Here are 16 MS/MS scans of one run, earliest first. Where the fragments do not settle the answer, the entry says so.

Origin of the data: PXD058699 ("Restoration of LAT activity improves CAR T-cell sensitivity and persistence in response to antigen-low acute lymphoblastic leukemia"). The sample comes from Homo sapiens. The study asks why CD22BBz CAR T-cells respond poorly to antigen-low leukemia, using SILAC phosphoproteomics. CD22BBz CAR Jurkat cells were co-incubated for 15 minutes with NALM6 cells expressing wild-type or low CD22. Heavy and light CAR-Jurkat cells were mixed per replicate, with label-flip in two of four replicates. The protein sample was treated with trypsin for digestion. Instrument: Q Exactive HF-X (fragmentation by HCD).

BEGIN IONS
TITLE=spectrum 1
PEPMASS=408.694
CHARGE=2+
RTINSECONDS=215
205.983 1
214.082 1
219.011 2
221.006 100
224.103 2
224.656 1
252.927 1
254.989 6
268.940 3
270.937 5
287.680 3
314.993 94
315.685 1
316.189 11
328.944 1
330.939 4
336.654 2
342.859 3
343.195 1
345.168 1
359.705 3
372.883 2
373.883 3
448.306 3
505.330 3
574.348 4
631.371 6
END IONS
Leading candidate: SGS[Phospho]GPSLK[Label:2H(4)]
Confidence: very likely, 90%
Chemical formula: C30H50[2H]4N9O15P | Calculated mass: 815.3728 Da | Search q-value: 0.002 | Neutral mass: 815.373 Da | Residues whose order the peaks leave open: S1-S3, P5-K8
Interpreted peaks: 448.306 is y4, 224.656 is y4++, 505.330 is y5, 574.348 is y6-H3PO4, 287.680 is y6-H3PO4++, 631.371 is y7-H3PO4, 316.189 is y7-H3PO4++, 214.082 is b3-H3PO4, 359.705 is p-H3PO4++

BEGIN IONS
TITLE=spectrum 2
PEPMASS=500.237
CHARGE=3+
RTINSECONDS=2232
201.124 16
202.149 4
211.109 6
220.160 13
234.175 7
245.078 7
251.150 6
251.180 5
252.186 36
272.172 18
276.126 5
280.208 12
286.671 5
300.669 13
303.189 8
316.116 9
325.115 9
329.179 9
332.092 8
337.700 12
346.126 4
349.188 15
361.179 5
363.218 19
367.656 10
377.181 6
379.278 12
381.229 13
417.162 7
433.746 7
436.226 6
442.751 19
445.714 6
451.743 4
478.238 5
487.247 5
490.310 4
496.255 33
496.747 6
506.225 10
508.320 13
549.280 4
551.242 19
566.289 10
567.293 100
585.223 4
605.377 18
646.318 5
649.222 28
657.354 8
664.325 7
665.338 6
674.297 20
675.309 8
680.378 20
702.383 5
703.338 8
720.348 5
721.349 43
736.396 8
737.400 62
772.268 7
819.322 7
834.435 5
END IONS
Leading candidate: SK[Label:2H(4)]S[Phospho]M[Oxidation]DLGIADETK[Label:2H(4)]
Confidence: likely, 70%
Close rivals: S[Phospho]K[Label:2H(4)]SM[Oxidation]DLGIADETK[Label:2H(4)] [long shot, 30%]
The peaks do not settle the modification site.
Neutral mass: 1497.689 Da
Interpreted peaks, taking the likeliest candidate: 252.186 is y2, 381.229 is y3, 496.255 is y4, 567.293 is y5, 680.378 is y6, 737.400 is y7, 220.160 is b2, 649.222 is b5, 325.115 is b5++, 819.322 is b7, 234.175 is y2-H2O, 363.218 is y3-H2O, 549.280 is y5-H2O, 657.354 is y12-H3PO4++, 202.149 is b2-H2O, 551.242 is b5-H3PO4, 585.223 is b5-CH4SO, 276.126 is b5-H3PO4++, 664.325 is b6-H3PO4, 721.349 is b7-H3PO4, 361.179 is b7-H3PO4++, 834.435 is b8-H3PO4, 245.078 is DE internal, 316.116 is ADE internal, 346.126 is DET internal, 417.162 is ADET internal

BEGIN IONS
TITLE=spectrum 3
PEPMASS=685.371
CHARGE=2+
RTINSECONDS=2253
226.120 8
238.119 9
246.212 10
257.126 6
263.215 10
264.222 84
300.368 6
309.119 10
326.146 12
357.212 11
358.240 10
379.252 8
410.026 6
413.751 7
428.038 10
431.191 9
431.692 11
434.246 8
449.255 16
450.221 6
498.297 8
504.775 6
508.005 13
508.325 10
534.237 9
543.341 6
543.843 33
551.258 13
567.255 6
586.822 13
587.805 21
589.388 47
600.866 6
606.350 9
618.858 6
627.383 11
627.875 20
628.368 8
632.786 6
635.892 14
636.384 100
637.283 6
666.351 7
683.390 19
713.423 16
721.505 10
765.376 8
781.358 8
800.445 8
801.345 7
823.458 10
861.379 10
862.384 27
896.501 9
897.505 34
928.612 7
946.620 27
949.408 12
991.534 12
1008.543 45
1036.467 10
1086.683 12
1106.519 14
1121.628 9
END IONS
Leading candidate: ANAS[Phospho]PQK[Label:2H(4)]PLDLK[Label:2H(4)]
Confidence: near certain, 99%
Chemical formula: C56H89[2H]8N16O21P | Calculated mass: 1368.7254 Da | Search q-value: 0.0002 | Neutral mass: 1368.727 Da | Residues whose order the peaks leave open: A1-A3, P5-Q6, P8-L9, L11-K12
Interpreted peaks: 264.222 is y2, 379.252 is y3, 589.388 is y5, 721.505 is y6, 946.620 is y8, 257.126 is b3, 781.358 is b7, 1106.519 is b10, 246.212 is y2-H2O, 928.612 is y8-H2O, 508.325 is y9-H3PO4++, 1086.683 is y10-H3PO4, 543.843 is y10-H3PO4++, 600.866 is y11-H3PO4++, 326.146 is b4-H3PO4, 551.258 is b6-H3PO4, 861.379 is b8-NH3, 431.191 is b8-NH3++, 1008.543 is b10-H3PO4, 504.775 is b10-H3PO4++, 1121.628 is b11-H3PO4, 636.384 is p-H3PO4++, 226.120 is PQ internal, 358.240 is PQK[Label:2H(4)] internal

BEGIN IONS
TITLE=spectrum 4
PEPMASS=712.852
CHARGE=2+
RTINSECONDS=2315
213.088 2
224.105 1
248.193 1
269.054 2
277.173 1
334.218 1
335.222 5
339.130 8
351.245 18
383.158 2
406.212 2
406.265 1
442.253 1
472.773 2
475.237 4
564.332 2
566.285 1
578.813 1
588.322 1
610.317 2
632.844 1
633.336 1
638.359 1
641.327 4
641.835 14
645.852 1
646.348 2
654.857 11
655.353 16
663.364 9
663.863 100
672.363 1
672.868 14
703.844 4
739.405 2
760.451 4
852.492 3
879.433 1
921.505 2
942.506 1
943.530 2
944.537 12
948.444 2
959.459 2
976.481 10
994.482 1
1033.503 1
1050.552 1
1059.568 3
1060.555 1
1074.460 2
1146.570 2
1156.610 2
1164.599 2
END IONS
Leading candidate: R[Label:13C(6)]NES[Phospho]LTATDGLR[Label:13C(6)]
Confidence: near certain, 99%
Chemical formula: C41[13C]12H94N19O24P | Calculated mass: 1423.6859 Da | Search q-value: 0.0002 | Neutral mass: 1423.689 Da | Residues whose order the peaks leave open: R1-N2, A7-D9, G10-R12
Interpreted peaks: 351.245 is y3, 638.359 is y6, 739.405 is y7, 852.492 is y8, 277.173 is b2, 406.212 is b3, 1074.460 is b9, 334.218 is y3-NH3, 921.505 is y9-H3PO4, 1050.552 is y10-H3PO4, 1164.599 is y11-H3PO4, 475.237 is b4-H3PO4, 588.322 is b5-H3PO4, 976.481 is b9-H3PO4, 1033.503 is b10-H3PO4, 663.863 is p-H3PO4++, 703.844 is p-H2O++

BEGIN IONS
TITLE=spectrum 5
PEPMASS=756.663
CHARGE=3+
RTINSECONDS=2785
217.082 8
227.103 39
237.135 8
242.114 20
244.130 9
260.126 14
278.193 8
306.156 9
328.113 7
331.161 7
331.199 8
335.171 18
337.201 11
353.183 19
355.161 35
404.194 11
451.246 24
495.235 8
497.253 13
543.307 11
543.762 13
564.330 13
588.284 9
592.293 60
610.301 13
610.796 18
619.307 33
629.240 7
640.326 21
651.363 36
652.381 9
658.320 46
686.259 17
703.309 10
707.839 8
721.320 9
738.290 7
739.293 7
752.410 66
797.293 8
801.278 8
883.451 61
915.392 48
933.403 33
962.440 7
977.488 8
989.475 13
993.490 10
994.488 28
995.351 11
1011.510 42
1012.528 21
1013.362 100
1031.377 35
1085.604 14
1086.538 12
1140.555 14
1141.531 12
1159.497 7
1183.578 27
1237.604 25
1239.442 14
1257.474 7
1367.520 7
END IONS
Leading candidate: ESEGSR[Label:13C(6)]S[Phospho]PDPEQMTSINGEK[Label:2H(4)]
Confidence: likely, 70%
Close rivals: ESEGS[Phospho]R[Label:13C(6)]SPDPEQMTSINGEK[Label:2H(4)] [long shot, 20%]; ES[Phospho]EGSR[Label:13C(6)]SPDPEQMTSINGEK[Label:2H(4)] [long shot, 5%]
The peaks do not settle the modification site.
Neutral mass: 2266.967 Da
Interpreted peaks, taking the likeliest candidate: 337.201 is y3, 451.246 is y4, 564.330 is y5, 651.363 is y6, 752.410 is y7, 883.451 is y8, 1011.510 is y9, 1140.555 is y10, 1237.604 is y11, 619.307 is y11++, 217.082 is b2, 1031.377 is b9, 1257.474 is b11, 629.240 is b11++, 993.490 is y9-H2O, 994.488 is y9-NH3, 497.253 is y9-H2O++, 610.301 is y11-H2O++, 610.796 is y11-NH3++, 328.113 is b3-H2O, 721.320 is b7-H3PO4, 1013.362 is b9-H2O, 1159.497 is b11-H3PO4, 1367.520 is b12-H2O, 227.103 is PE internal, 355.161 is PEQ internal

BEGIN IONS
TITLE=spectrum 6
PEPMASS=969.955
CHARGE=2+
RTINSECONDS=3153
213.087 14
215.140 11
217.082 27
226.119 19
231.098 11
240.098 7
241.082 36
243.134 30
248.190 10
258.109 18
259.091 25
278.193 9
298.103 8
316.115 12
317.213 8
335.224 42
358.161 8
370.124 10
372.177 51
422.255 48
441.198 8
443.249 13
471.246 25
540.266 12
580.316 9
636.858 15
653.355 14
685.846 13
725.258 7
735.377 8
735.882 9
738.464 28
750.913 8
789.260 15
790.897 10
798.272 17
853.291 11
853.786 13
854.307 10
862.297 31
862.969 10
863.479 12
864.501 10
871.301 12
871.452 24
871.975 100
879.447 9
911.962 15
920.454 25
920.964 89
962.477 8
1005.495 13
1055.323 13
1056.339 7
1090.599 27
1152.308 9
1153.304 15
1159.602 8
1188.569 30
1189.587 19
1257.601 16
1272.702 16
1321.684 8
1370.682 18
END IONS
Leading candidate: IEEVLS[Phospho]PEGS[Phospho]PSK[Label:2H(4)]SPSK[Label:2H(4)]
Confidence: near certain, 98%
Chemical formula: C76H121[2H]8N19O35P2 | Calculated mass: 1937.8876 Da | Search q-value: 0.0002 | Neutral mass: 1937.895 Da | Residues whose order the peaks leave open: I1-E2, L5-S6, P7-E8, G9-S10, P11-K13, P15-K17
Interpreted peaks: 335.224 is y3, 422.255 is y4, 738.464 is y7, 962.477 is y9, 1188.569 is y11, 243.134 is b2, 372.177 is b3, 471.246 is b4, 317.213 is y3-H2O, 864.501 is y9-H3PO4, 1090.599 is y11-H3PO4, 1257.601 is y12-H3PO4, 1370.682 is y13-H3PO4, 685.846 is y13-H3PO4++, 735.377 is y14-H3PO4++, 653.355 is b6-H3PO4, 879.447 is b8-H3PO4, 215.140 is a2, 443.249 is a4, 920.964 is p-H3PO4++, 231.098 is EE-CO internal, 241.082 is EE-H2O internal, 259.091 is EE internal, 358.161 is EEV internal, 735.882 is y14-H3PO4++ M+1

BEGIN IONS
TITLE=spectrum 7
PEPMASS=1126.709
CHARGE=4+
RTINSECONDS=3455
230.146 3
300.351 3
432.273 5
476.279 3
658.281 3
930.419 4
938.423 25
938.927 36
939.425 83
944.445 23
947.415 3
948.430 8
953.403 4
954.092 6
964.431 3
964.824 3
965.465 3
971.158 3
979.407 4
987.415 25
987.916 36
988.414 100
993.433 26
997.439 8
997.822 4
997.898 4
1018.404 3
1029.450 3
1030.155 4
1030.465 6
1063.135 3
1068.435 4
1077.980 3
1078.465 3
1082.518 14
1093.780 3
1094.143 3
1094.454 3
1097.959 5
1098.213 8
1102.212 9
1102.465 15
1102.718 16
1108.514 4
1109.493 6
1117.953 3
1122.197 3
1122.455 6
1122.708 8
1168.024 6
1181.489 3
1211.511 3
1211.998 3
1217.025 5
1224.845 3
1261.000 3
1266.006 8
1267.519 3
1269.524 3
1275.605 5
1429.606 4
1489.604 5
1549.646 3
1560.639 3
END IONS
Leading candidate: DK[Label:2H(4)]EETELDS[Phospho]EEEQPSHDTSVVSEQMAGSEDDHEEDSHTK[Label:2H(4)]
Confidence: toss-up, 40%
Close rivals: DK[Label:2H(4)]EETELDSEEEQPS[Phospho]HDTSVVSEQMAGSEDDHEEDSHTK[Label:2H(4)] [long shot, 10%]; DK[Label:2H(4)]EETELDSEEEQPSHDTS[Phospho]VVSEQMAGSEDDHEEDSHTK[Label:2H(4)] [long shot, 5%]; none of these [toss-up, 45%]
The peaks do not settle the modification site.
Neutral mass: 4502.807 Da
Interpreted peaks, taking the likeliest candidate: 476.279 is y4, 1489.604 is y13, 1560.639 is y14, 1018.404 is y18++, 1211.511 is y22++, 1429.606 is y26++, 953.403 is y26+++, 1097.959 is y38++++, 964.431 is b8, 1549.646 is y28-NH3++, 230.146 is b2-H2O, 947.415 is b8-NH3, 1269.524 is b22-H2O++, 1102.212 is p-H3PO4++++, 1122.197 is p-H2O++++, 1122.455 is p-NH3++++, 1098.213 is y38++++ M+1, 1102.465 is p-H3PO4++++ M+1, 1102.718 is p-H3PO4++++ M+2, 1122.708 is p-NH3++++ M+1

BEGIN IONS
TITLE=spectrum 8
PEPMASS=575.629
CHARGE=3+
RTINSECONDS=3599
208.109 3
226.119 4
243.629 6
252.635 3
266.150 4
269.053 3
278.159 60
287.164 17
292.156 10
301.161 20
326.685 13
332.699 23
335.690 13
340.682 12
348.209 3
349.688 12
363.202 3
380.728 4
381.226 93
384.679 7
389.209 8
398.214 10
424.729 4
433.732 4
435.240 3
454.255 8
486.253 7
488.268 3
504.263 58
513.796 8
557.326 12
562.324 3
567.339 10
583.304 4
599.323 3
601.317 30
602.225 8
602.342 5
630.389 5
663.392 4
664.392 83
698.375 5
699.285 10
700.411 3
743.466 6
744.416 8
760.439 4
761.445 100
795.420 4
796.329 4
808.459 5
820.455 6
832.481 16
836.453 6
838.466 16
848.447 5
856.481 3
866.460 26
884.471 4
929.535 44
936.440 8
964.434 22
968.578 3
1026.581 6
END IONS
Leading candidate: R[Label:13C(6)]GQSS[Phospho]PPPAPPIC[Carbamidomethyl]LR[Label:13C(6)]
Confidence: very likely, 95%
Close rivals: R[Label:13C(6)]GQS[Phospho]SPPPAPPIC[Carbamidomethyl]LR[Label:13C(6)] [long shot, 5%]
The peaks do not settle the modification site.
Chemical formula: C58[13C]12H118N23O23PS | Calculated mass: 1723.8632 Da | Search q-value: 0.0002 | Neutral mass: 1723.865 Da | Residues whose order the peaks leave open: R1-Q3, C13-R15
Interpreted peaks, taking the likeliest candidate: 454.255 is y3, 567.339 is y4, 664.392 is y5, 332.699 is y5++, 761.445 is y6, 381.226 is y6++, 832.481 is y7, 929.535 is y8, 1026.581 is y9, 513.796 is y9++, 562.324 is y10++, 348.209 is b3, 435.240 is b4, 964.434 is b9, 744.416 is y6-NH3, 504.263 is b5-H3PO4, 252.635 is b5-H3PO4++, 601.317 is b6-H3PO4, 301.161 is b6-H3PO4++, 698.375 is b7-H3PO4, 349.688 is b7-H3PO4++, 795.420 is b8-H3PO4, 398.214 is b8-H3PO4++, 866.460 is b9-H3PO4, 433.732 is b9-H3PO4++, 936.440 is a9, 266.150 is PPA internal, 363.202 is PPPA internal

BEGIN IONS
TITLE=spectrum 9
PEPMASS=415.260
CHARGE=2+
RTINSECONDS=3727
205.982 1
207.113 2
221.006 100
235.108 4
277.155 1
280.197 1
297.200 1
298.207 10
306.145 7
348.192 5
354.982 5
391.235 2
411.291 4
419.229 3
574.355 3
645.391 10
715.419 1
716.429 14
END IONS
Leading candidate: IAAYLFK[Label:2H(4)]
Confidence: near certain, 99%
Chemical formula: C42H60[2H]4N8O9 | Calculated mass: 828.5047 Da | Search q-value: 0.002 | Neutral mass: 828.505 Da | Residues whose order the peaks leave open: F6-K7
Interpreted peaks: 298.207 is y2, 411.291 is y3, 574.355 is y4, 645.391 is y5, 716.429 is y6, 419.229 is b4, 280.197 is y2-H2O, 391.235 is a4, 306.145 is AAY internal, 348.192 is AYL internal

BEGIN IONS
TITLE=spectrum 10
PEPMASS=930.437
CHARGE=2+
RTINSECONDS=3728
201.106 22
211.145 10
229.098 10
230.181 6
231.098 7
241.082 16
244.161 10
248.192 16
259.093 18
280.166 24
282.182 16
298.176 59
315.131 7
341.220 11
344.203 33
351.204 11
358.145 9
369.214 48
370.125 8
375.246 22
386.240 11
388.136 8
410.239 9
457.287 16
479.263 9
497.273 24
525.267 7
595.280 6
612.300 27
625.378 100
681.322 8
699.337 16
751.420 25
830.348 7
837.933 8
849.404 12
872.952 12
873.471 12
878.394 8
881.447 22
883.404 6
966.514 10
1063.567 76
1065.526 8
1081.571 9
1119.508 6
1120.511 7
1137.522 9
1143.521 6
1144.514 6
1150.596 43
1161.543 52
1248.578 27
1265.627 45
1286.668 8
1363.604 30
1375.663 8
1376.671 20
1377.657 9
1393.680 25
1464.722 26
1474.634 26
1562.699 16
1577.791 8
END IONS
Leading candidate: SPLAQDSPSQGS[Phospho]PALYR[Label:13C(6)]
Confidence: near certain, 99%
Chemical formula: C70[13C]6H121N22O30P | Calculated mass: 1858.8558 Da | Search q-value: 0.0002 | Neutral mass: 1858.859 Da | Residues whose order the peaks leave open: S1-L3, P8-Q10, G11-S12, P13-A14, Y16-R17
Interpreted peaks: 344.203 is y2, 457.287 is y3, 625.378 is y5, 849.404 is y7, 1161.543 is y10, 1248.578 is y11, 1363.604 is y12, 1562.699 is y14, 298.176 is b3, 369.214 is b4, 497.273 is b5, 612.300 is b6, 699.337 is b7, 751.420 is y7-H3PO4, 966.514 is y9-H3PO4, 1063.567 is y10-H3PO4, 1143.521 is y10-H2O, 1144.514 is y10-NH3, 1150.596 is y11-H3PO4, 1265.627 is y12-H3PO4, 1393.680 is y13-H3PO4, 1474.634 is y13-NH3, 1464.722 is y14-H3PO4, 1577.791 is y15-H3PO4, 837.933 is y16-H3PO4++, 280.166 is b3-H2O, 351.204 is b4-H2O, 479.263 is b5-H2O, 681.322 is b7-H2O, 1137.522 is b12-H3PO4, 341.220 is a4, 881.447 is p-H3PO4++, 211.145 is PL internal, 282.182 is PLA internal, 315.131 is AQD internal, 410.239 is PLAQ internal, 525.267 is PLAQD internal

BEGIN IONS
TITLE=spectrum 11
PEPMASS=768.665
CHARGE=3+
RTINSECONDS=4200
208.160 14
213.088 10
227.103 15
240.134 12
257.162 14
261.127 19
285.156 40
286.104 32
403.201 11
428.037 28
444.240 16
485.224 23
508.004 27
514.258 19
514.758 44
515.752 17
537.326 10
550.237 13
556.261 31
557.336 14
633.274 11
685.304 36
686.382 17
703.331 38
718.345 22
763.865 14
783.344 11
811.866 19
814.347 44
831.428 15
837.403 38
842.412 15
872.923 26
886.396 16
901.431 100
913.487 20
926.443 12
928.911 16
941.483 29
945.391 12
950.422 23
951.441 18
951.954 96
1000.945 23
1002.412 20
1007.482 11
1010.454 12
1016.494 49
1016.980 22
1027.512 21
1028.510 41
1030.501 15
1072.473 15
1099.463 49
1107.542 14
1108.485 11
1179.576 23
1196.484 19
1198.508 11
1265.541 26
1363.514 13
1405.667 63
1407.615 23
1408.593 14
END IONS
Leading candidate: SSETGAFR[Label:13C(6)]VPS[Phospho]PGMEEAGC[Carbamidomethyl]SR[Label:13C(6)]
Confidence: near certain, 99%
Chemical formula: C77[13C]12H143N28O37PS2 | Calculated mass: 2302.9751 Da | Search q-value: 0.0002 | Neutral mass: 2302.973 Da | Residues whose order the peaks leave open: S1-E3, G5-A6, F7-R8, P10-S11, G18-R21
Interpreted peaks: 485.224 is y4, 556.261 is y5, 685.304 is y6, 814.347 is y7, 945.391 is y8, 1002.412 is y9, 1099.463 is y10, 550.237 is y10++, 1363.514 is y12, 886.396 is y15++, 950.422 is y17++, 1000.945 is y18++, 842.412 is b8, 941.483 is b9, 1265.541 is y12-H3PO4, 633.274 is y12-H3PO4++, 763.865 is y14-H3PO4++, 837.403 is y15-H3PO4++, 872.923 is y16-H3PO4++, 901.431 is y17-H3PO4++, 951.954 is y18-H3PO4++, 286.104 is b3-H2O, 913.487 is a9

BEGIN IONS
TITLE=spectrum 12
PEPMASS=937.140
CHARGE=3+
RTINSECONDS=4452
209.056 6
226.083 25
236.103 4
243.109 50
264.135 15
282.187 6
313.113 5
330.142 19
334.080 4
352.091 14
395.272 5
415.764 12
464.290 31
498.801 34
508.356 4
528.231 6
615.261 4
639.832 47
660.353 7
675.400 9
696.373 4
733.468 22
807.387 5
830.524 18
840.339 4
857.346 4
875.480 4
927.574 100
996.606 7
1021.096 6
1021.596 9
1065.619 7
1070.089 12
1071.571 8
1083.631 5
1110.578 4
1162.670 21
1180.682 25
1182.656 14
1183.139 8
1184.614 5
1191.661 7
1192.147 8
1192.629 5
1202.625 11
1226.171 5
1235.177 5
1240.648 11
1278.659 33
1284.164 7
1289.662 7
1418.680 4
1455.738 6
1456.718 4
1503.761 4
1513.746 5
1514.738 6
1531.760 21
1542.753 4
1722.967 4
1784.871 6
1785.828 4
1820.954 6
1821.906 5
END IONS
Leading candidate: NQSPTEAEK[Label:2H(4)]PASSSLPSS[Phospho]PPPQLLTR[Label:13C(6)]
Confidence: near certain, 98%
Chemical formula: C110[13C]6H188[2H]4N33O45P | Calculated mass: 2808.3940 Da | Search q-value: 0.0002 | Neutral mass: 2808.398 Da | Residues whose order the peaks leave open: N1-Q2, P4-S14, P16-S18, P21-Q22, T25-R26
Interpreted peaks: 282.187 is y2, 395.272 is y3, 508.356 is y4, 733.468 is y6, 830.524 is y7, 415.764 is y7++, 927.574 is y8, 464.290 is y8++, 1278.659 is y11, 639.832 is y11++, 696.373 is y12++, 1240.648 is y23++, 1284.164 is y24++, 243.109 is b2, 330.142 is b3, 1418.680 is b14, 1531.760 is b15, 498.801 is y9-H3PO4++, 1083.631 is y10-H3PO4, 1180.682 is y11-H3PO4, 1722.967 is y17-H3PO4, 1191.661 is y23-H3PO4++, 1235.177 is y24-H3PO4++, 226.083 is b2-NH3, 313.113 is b3-NH3, 840.339 is b8-NH3, 1513.746 is b15-H2O, 1514.738 is b15-NH3, 1784.871 is b18-H3PO4, 1503.761 is a15, 334.080 is PSS[Phospho]-H2O internal, 352.091 is PSS[Phospho] internal, 528.231 is PTEAE internal, 660.353 is PTEAEK[Label:2H(4)] internal

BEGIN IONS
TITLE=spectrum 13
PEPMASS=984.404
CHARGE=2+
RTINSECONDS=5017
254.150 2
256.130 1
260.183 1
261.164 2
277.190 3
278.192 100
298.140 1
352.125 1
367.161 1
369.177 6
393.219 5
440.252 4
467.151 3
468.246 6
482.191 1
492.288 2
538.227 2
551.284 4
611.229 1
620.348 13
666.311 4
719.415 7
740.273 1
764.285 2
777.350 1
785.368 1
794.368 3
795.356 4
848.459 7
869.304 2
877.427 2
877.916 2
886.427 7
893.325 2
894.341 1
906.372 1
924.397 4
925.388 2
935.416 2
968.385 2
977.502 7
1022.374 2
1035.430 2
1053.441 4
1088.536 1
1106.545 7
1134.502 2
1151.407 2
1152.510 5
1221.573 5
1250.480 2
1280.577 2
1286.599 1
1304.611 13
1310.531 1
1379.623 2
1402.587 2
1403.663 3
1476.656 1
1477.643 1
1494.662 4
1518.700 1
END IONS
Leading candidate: ALS[Phospho]DVT[Phospho]DEEEVQVDPR[Label:13C(6)]
Confidence: near certain, 99%
Chemical formula: C68[13C]6H122N20O38P2 | Calculated mass: 1966.7905 Da | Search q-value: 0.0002 | Neutral mass: 1966.793 Da | Residues whose order the peaks leave open: A1-S3, P15-R16
Interpreted peaks: 278.192 is y2, 393.219 is y3, 492.288 is y4, 620.348 is y5, 719.415 is y6, 848.459 is y7, 977.502 is y8, 1106.545 is y9, 1221.573 is y10, 1402.587 is y11, 352.125 is b3, 467.151 is b4, 260.183 is y2-H2O, 261.164 is y2-NH3, 1088.536 is y9-H2O, 1304.611 is y11-H3PO4, 1518.700 is y13-H3PO4, 254.150 is b3-H3PO4, 369.177 is b4-H3PO4, 468.246 is b5-H3PO4, 764.285 is b7-H3PO4, 893.325 is b8-H3PO4, 1022.374 is b9-H3PO4, 1151.407 is b10-H3PO4, 1250.480 is b11-H3PO4, 935.416 is p-H3PO4++

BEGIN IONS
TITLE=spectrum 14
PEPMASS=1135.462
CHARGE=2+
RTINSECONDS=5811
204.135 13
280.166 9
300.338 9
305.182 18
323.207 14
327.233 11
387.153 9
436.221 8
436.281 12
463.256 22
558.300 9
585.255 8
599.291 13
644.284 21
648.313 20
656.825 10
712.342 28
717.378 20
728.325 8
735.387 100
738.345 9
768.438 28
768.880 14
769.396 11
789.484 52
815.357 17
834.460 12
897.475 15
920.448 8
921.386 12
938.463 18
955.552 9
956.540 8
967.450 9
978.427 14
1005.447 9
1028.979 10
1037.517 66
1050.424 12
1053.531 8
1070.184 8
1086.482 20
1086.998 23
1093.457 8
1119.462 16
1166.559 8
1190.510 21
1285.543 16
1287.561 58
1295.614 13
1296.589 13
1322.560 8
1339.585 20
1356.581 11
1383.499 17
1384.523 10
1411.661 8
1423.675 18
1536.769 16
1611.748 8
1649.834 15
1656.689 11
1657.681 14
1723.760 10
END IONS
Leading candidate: AS[Phospho]PIT[Phospho]NDGEDEFVPSDGLDK[Label:2H(4)]
Confidence: very likely, 90%
Chemical formula: C89H134[2H]4N22O43P2 | Calculated mass: 2268.9014 Da | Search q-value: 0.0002 | Neutral mass: 2268.909 Da | Residues whose order the peaks leave open: A1-D7, G8-F12, P14-K20
Interpreted peaks: 735.387 is y7, 834.460 is y8, 1411.661 is y13, 717.378 is y7-H2O, 1723.760 is y16-H3PO4, 967.450 is y18-H3PO4++, 1086.482 is p-H3PO4++

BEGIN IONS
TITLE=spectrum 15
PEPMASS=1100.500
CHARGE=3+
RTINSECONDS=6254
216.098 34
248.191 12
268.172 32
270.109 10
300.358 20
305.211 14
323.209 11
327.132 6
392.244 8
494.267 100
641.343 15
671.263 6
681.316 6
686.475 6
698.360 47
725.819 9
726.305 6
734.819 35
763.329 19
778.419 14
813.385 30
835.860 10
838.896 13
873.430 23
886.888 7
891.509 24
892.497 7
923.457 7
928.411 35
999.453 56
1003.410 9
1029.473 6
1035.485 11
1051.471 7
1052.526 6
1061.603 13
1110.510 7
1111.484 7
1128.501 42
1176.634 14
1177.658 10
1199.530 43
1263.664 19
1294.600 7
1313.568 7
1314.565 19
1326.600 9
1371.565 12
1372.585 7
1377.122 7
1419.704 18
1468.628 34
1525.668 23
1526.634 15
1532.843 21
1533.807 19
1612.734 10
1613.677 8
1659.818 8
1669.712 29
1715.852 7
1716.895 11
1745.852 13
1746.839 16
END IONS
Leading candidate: SQLQALHIGLDSS[Phospho]SIGSGPGDAEADDGFPESR[Label:13C(6)]
Confidence: toss-up, 50%
Close rivals: SQLQALHIGLDSSS[Phospho]IGSGPGDAEADDGFPESR[Label:13C(6)] [toss-up, 40%]; SQLQALHIGLDS[Phospho]SSIGSGPGDAEADDGFPESR[Label:13C(6)] [long shot, 10%]
The peaks do not settle the modification site.
Neutral mass: 3298.478 Da
Interpreted peaks, taking the likeliest candidate: 268.172 is y2, 494.267 is y4, 641.343 is y5, 698.360 is y6, 813.385 is y7, 928.411 is y8, 999.453 is y9, 1128.501 is y10, 1199.530 is y11, 1314.565 is y12, 1371.565 is y13, 1468.628 is y14, 734.819 is y14++, 1525.668 is y15, 763.329 is y15++, 1669.712 is y17, 216.098 is b2, 778.419 is b7, 891.509 is b8, 1061.603 is b10, 1176.634 is b11, 1263.664 is b12, 1111.484 is y10-NH3, 725.819 is y14-H2O++, 726.305 is y14-NH3++, 1419.704 is b14-H3PO4, 270.109 is PGD internal, 327.132 is GPGD internal

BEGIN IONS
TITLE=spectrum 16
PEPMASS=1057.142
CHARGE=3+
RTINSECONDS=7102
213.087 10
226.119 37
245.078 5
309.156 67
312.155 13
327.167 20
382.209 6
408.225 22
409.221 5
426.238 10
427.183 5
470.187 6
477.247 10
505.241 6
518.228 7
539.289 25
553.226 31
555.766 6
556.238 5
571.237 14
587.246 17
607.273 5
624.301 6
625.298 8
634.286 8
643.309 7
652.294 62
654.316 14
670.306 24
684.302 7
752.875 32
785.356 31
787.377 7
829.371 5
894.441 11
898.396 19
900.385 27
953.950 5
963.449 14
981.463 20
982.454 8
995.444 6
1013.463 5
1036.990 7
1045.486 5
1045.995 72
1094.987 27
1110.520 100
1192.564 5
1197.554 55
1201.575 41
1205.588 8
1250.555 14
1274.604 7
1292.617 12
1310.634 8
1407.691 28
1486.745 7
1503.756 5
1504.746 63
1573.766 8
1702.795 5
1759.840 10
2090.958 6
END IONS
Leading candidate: DEPQTVPDVPSFGES[Phospho]PPLSPIDMDTQER[Label:13C(6)]
Confidence: near certain, 98%
Chemical formula: C126[13C]6H204N33O53PS | Calculated mass: 3168.3942 Da | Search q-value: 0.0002 | Neutral mass: 3168.404 Da | Residues whose order the peaks leave open: D1-E2, P3-Q4, P7-V9, P10-S15, T25-R28
Interpreted peaks: 539.289 is y4, 654.316 is y5, 785.356 is y6, 900.385 is y7, 1013.463 is y8, 1110.520 is y9, 555.766 is y9++, 1197.554 is y10, 1310.634 is y11, 1407.691 is y12, 1504.746 is y13, 752.875 is y13++, 1094.987 is y19++, 1250.555 is y22++, 245.078 is b2, 470.187 is b4, 571.237 is b5, 670.306 is b6, 981.463 is b9, 1292.617 is y11-H2O, 1486.745 is y13-H2O, 1573.766 is y14-H3PO4, 1702.795 is y15-H3PO4, 1759.840 is y16-H3PO4, 953.950 is y17-H3PO4++, 1045.995 is y19-H3PO4++, 1201.575 is y22-H3PO4++, 553.226 is b5-H2O, 652.294 is b6-H2O, 963.449 is b9-H2O, 213.087 is PD internal, 226.119 is PQ internal, 309.156 is PQT-H2O internal, 312.155 is VPD internal, 327.167 is PQT internal, 426.238 is PQTV internal, 518.228 is PSFGE internal, 643.309 is PDVPSF internal